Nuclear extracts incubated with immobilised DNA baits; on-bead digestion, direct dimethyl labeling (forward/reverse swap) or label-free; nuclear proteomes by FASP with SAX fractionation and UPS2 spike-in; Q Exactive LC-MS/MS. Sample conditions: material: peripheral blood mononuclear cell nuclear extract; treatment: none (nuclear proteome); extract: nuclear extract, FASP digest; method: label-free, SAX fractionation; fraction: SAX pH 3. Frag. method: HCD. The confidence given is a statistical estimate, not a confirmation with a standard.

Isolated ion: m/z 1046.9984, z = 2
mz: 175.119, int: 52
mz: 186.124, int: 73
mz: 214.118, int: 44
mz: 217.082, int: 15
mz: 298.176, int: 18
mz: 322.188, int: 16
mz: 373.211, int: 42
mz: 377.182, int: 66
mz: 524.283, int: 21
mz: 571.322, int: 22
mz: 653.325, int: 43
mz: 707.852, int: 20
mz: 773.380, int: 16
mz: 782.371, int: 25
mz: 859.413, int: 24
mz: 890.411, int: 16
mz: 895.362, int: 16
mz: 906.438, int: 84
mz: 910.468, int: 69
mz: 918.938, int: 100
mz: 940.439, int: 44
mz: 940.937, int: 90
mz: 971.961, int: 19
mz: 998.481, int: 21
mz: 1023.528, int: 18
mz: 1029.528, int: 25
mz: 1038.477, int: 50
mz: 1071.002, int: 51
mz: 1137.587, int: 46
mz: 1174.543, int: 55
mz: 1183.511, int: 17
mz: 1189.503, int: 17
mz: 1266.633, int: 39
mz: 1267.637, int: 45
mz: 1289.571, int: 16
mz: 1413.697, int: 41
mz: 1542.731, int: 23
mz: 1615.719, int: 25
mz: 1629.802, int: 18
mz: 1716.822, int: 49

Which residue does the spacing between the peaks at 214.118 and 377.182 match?
The gap amounts to 163.064; the matching residue is tyrosine (Y) at residue mass 163.063.

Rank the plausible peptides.
NVYSSEFENIKEEYSVR
P(correct): 99%

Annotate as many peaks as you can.
175.119 = y1 | 524.283 = y4 | 653.325 = y5 | 782.371 = y6 | 910.468 = y7 | 1137.587 = y9 | 1266.633 = y10 | 1413.697 = y11 | 1542.731 = y12 | 1716.822 = y14 | 940.439 = y15^2 | 214.118 = b2 | 377.182 = b3 | 186.124 = a2 | 1038.477 = precursor-NH3^2 | 217.082 = internal SE | 940.937 = y15^2 13C | 1267.637 = y10 13C

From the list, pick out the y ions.
y1, y4, y5, y6, y7, y9, y10, y11, y12, y14 and y15.

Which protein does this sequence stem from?
Protein disulfide-isomerase A5 (PDIA5, Q14554), residues 209 to 225.